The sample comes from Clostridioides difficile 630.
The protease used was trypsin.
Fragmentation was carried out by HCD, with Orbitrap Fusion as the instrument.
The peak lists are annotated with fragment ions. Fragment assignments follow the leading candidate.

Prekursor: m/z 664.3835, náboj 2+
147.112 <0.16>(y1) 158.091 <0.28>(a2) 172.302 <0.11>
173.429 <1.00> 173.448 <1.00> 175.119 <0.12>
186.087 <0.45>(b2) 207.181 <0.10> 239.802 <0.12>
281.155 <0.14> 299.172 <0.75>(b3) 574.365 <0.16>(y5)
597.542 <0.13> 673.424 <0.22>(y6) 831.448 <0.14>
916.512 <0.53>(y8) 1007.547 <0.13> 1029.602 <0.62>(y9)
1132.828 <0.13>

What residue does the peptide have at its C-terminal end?
Lysine, K.

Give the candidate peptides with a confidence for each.
NAIINEVGEKIK
Assignment confidence: 0.99

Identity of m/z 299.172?
m/z 299.172, ion b3, the first 3 residues (NAI), charge 1+.